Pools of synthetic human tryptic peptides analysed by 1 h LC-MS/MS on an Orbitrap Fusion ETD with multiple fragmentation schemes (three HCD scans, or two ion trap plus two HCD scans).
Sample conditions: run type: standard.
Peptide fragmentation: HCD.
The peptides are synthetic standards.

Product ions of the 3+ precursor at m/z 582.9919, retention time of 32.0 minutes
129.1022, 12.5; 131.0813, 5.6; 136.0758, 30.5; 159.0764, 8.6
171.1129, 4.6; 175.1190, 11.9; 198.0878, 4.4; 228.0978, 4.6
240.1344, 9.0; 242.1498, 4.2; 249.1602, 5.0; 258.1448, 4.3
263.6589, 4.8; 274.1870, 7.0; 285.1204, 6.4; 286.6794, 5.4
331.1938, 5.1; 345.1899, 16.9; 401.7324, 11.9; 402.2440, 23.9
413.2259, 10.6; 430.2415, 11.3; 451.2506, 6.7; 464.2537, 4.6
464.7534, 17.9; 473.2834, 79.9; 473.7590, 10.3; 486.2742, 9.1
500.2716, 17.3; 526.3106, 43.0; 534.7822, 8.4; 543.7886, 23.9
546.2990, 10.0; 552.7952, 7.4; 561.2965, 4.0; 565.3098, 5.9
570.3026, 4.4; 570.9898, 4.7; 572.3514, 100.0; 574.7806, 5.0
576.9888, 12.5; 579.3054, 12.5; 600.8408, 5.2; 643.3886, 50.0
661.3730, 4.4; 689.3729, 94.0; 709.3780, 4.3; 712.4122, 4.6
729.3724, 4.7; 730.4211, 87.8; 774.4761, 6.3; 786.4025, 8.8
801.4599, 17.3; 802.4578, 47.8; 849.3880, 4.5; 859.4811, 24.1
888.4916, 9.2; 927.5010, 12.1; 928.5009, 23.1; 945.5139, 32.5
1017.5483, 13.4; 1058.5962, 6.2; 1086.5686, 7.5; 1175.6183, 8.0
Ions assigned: {"y_1 +R": 175.1190, "y_2 +V": 274.1870, "y_3 +Q": 402.2440, "y_4 +A": 473.2834, "y_5 +V": 572.3514, "y_5++": 286.6794, "y_6 +A": 643.3886, "y_7 +S": 730.4211, "y_8 +A": 801.4599, "y_9 +S": 888.4916, "y_10 +G": 945.5139, "y_11 +I": 1058.5962, "b_3 +RQQ": 413.2259, "b_4 +L": 526.3106, "b_4++": 263.6589, "b_5 +Y": 689.3729, "b_5++": 345.1899, "b_6 +I": 802.4578, "b_6++": 401.7324, "b_7 +G": 859.4811, "b_7++": 430.2415, "b_8++ +S": 473.7590, "b_9 +A": 1017.5483, "b_10++ +S": 552.7952, "b_11 +A": 1175.6183, "y_7-H2O": 712.4122, "y_10-H2O": 927.5010, "y_10-H2O++": 464.2537, "b_8-H2O": 928.5009, "b_8-H2O++": 464.7534, "b_9-H2O++": 500.2716, "b_10-H2O": 1086.5686, "b_10-H2O++": 543.7886, "b_11-H2O++": 579.3054, "precursor-H2O+++": 576.9888, "internal-SA-CO": 131.0813, "internal-SA": 159.0764, "internal-IG": 171.1129, "internal-IGS-H2O": 240.1344, "internal-QL": 242.1498, "internal-IGS": 258.1448, "imm. Y": 136.0758}
Candidate peptides:
#1 RQQLYIGSASAVAQVR 0.99
Mods: none
Precursor mass error: +0.1 ppm
Measured neutral mass: 1745.954 Da
Residues whose order the peaks leave open: R1-Q3